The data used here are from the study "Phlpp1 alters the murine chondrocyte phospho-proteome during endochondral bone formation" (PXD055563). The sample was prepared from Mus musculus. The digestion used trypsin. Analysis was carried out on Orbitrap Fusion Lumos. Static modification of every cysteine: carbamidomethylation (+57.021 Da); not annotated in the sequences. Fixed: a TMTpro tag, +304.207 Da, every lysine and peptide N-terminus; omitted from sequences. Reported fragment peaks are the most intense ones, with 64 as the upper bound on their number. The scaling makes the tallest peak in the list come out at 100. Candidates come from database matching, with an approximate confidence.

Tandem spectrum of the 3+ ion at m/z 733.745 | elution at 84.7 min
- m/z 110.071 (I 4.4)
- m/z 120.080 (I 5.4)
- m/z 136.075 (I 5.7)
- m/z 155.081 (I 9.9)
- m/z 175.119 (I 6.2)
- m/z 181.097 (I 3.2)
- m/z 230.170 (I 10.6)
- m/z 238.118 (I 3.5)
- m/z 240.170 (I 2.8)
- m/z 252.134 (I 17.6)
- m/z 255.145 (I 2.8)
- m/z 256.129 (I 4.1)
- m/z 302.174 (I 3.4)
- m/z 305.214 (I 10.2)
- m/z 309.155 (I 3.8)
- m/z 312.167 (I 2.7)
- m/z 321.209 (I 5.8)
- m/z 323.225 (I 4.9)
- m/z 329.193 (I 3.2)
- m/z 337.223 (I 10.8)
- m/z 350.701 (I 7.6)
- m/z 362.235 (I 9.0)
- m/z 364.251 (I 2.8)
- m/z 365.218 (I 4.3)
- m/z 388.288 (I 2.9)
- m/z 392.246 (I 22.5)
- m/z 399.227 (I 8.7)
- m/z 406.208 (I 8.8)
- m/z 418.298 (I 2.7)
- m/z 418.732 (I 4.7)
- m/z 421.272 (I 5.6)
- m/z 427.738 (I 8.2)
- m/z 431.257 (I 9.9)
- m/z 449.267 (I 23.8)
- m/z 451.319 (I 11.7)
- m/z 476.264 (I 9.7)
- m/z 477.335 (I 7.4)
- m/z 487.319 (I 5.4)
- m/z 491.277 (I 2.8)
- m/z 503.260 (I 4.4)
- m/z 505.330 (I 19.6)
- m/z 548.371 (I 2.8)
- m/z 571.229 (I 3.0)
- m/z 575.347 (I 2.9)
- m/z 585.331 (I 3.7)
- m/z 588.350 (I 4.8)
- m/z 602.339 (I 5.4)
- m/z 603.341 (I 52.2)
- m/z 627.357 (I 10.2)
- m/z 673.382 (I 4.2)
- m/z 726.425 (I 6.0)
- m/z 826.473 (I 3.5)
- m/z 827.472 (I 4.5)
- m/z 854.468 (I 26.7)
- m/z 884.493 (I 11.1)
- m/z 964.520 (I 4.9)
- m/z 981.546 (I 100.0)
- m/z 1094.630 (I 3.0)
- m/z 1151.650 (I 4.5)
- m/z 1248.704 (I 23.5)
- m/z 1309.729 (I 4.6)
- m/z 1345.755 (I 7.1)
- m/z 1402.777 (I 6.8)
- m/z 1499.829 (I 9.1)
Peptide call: GSPGPPGPPGIPGTVGLQGPR
ID confidence: near certain
PTMs: only the fixed ones; Elemental formula: C92[13C]7H160N26[15N]2O28; Matched intensity: 68%; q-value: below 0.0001; Protein match: Collagen, type IX, alpha 3 (Col9a3, A2ACT7); Taxon: Mus musculus
Peak labels: 155.081 PG internal | 175.119 y1 | 238.118 PGT-H2O internal | 252.134 PGP internal | 255.145 y2-NH3 | 256.129 PGT internal | 305.214 cleaved tag | 309.155 GPPG internal | 312.167 y3-NH3 | 329.193 y3 | 362.235 b1 | 365.218 PPGI internal | 406.208 PGPPG internal | 421.272 a2 | 431.257 b2-H2O | 449.267 b2 | 491.277 y10^2+ | 503.260 PGPPGP internal | 575.347 a4 | 585.331 b4-H2O | 603.341 b4 | 627.357 y6 | 673.382 y14^2+ | 726.425 y7 | 826.473 a7 | 827.472 y8 | 854.468 b7 | 884.493 y9 | 964.520 y10-NH3 | 981.546 y10 | 1094.630 y11 | 1151.650 y12 | 1248.704 y13 | 1345.755 y14 | 1402.777 y15 | 1499.829 y16